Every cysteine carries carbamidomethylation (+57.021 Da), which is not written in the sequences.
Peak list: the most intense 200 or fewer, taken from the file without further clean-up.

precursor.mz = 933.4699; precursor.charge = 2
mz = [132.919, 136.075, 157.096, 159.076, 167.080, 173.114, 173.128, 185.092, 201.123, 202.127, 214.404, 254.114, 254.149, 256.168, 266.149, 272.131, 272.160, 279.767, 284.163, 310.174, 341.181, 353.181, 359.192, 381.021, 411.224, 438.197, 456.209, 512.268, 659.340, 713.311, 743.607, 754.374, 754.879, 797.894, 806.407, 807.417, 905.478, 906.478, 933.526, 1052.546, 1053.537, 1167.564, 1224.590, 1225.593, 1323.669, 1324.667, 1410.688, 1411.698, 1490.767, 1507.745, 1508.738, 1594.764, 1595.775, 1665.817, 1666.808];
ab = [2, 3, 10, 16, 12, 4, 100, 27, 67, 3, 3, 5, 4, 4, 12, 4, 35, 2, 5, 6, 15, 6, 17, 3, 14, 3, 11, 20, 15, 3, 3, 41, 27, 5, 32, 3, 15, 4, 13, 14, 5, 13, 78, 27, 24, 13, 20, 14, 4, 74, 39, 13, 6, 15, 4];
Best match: SIASPSVGDFVFFTTYK
Confidence in the match: almost certain, 99%
Not ruled out: none found
Modifications: none; Matched intensity: 93%; Backbone bonds with an ion: 14 of 16; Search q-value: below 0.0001; Protein match: Probable peptidoglycan endopeptidase LytE (lytE, P54421); Location: 275-291; Order not shown by the fragments: S1-I2, Y16-K17
Interpreted peaks: a2+ (173.128) | y10+ (1224.590) | y13+ (1507.745) | b2+ (201.123) | y13++ (754.374) | y13+ M+1 (1508.738) | b3+ (272.160) | y6+ (806.407) | int SP (185.092) | y13++ M+1 (754.879) | y10+ M+1 (1225.593) | y11+ (1323.669) | y12+ (1410.688) | y4+ (512.268) | b4+ (359.192) | int AS (159.076) | b4-H2O+ (341.181) | y5+ (659.340) | y7+ (905.478) | y15+ (1665.817) | y3+ (411.224) | y12+ M+1 (1411.698) | y8+ (1052.546) | y14+ (1594.764) | y11+ M+1 (1324.667) | y9+ (1167.564) | int SP-H2O (167.080) | int PSV-H2O (266.149) | int PSVGD (456.209) | int VG (157.096) | y2+ (310.174) | y14+ M+1 (1595.775) | int PSV (284.163) | y14++ (797.894) | y15+ M+1 (1666.808) | y7+ M+1 (906.478) | b3-H2O+ (254.149) | imm Y (136.075) | y6+ M+1 (807.417) | b2+ M+1 (202.127)

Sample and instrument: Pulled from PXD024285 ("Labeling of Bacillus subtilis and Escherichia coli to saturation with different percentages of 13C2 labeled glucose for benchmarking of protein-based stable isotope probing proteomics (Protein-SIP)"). The study covers Escherichia coli and Bacillus subtilis subsp. subtilis 6051-HGW. Sample details: strain: ATCC 6051; material: cells; medium: Bacillus minimal medium with glucose; treatment: glucose-2-13C labeling; dose: 0% 13C2 glucose (natural abundance). Proteins were proteolysed with trypsin. Instrument: Q Exactive Plus; fragmentation: HCD.